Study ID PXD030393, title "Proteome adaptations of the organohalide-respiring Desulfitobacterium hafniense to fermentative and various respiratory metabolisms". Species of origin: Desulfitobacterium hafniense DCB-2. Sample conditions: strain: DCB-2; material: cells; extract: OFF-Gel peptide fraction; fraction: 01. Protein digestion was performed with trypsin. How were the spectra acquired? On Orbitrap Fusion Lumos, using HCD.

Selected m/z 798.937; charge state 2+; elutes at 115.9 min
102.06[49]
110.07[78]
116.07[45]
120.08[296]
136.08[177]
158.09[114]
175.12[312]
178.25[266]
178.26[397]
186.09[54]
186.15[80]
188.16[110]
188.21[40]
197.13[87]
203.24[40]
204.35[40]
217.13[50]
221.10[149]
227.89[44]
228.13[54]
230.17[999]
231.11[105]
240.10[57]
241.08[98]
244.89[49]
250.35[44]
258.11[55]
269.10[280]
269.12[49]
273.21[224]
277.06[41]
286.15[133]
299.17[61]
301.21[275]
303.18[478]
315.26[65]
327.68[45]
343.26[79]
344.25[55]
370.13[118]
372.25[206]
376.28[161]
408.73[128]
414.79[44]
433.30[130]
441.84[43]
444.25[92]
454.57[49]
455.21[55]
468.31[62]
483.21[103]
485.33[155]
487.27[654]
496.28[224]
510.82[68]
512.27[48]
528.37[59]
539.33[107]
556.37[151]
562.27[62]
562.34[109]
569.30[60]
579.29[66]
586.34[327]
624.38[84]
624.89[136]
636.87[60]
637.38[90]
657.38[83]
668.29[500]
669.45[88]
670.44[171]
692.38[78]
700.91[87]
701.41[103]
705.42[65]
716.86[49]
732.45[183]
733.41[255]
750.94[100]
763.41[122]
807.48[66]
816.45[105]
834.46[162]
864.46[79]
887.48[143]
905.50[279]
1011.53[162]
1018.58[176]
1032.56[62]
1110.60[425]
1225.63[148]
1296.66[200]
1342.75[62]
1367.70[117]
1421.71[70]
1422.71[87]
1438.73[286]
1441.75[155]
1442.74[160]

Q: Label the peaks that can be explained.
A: 102.06 -> immonium E | 120.08 -> immonium F | 158.09 -> y1-NH3 | 175.12 -> y1 | 230.17 -> cleaved tag | 273.21 -> a1 | 286.15 -> y2-NH3 | 301.21 -> b1 | 303.18 -> y2 | 344.25 -> a2 | 372.25 -> b2 | 487.27 -> b3 | 562.27 -> y4-NH3 | 579.29 -> y4 | 586.34 -> b4 | 692.38 -> y5 | 705.42 -> a5 | 733.41 -> b5 | 763.41 -> y6 | 816.45 -> b6-H2O | 834.46 -> b6 | 864.46 -> y7 | 887.48 -> b7-H2O | 905.50 -> b7 | 1011.53 -> y8 | 1018.58 -> b8 | 1110.60 -> y9 | 1225.63 -> y10 | 1296.66 -> y11

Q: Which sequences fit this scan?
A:
1. [TMT6plex]-AADVFTALFEQR (almost certain)

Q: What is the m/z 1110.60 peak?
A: The peak at m/z 1110.60 belongs to y9, i.e. the last 9 residues (VFTALFEQR), charge 1+.